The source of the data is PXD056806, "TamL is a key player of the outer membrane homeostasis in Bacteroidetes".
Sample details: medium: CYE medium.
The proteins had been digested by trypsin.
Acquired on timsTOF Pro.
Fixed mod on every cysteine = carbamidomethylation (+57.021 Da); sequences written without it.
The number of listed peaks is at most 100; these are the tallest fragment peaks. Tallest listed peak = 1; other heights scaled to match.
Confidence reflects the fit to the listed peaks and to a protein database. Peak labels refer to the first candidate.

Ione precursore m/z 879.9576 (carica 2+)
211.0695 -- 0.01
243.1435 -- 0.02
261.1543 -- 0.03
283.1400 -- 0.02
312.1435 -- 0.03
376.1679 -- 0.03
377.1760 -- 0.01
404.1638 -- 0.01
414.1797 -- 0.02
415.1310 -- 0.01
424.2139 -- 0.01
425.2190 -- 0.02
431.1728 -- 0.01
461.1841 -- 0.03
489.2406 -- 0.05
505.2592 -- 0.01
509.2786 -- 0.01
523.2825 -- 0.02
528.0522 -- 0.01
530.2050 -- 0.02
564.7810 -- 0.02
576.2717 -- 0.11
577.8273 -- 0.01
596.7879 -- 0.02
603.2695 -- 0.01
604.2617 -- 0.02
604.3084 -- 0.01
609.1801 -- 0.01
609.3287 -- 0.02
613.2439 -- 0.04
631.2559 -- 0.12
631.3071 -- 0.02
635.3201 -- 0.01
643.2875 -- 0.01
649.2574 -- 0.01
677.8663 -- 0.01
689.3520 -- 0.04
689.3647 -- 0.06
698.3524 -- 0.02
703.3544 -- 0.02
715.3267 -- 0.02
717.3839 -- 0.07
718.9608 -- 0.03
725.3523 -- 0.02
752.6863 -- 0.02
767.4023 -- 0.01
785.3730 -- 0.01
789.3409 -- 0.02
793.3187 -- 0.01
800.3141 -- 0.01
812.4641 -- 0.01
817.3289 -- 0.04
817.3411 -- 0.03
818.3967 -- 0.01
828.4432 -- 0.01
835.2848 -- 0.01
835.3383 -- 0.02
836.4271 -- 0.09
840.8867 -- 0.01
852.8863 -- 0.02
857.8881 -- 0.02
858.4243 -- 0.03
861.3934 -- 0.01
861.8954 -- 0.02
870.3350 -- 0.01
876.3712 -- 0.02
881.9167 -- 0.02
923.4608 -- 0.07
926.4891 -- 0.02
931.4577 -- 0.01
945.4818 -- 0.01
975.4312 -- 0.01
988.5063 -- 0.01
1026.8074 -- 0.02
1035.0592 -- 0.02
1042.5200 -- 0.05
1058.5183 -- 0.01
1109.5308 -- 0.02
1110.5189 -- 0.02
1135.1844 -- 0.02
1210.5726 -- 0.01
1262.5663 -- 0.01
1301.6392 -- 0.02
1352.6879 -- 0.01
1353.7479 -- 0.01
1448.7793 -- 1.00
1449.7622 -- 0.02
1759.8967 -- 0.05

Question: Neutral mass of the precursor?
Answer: By the relation M = (m/z − 1.00728) × 2, M is 1757.901 Da.

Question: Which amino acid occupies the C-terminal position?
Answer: K, lysine.

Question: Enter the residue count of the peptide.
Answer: 15 amino acid residues.

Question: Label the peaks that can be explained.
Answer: 261.1543 = y2; 424.2139 = y3; 523.2825 = y4; 785.3730 = y6; 1042.5200 = y9; 1448.7793 = y13; 604.3084 = b5; 717.3839 = b6; 243.1435 = y2-H2O; 283.1400 = a2; 377.1760 = internal VYN

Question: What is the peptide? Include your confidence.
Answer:
1. YFPPVISGLFDVYNK 0.99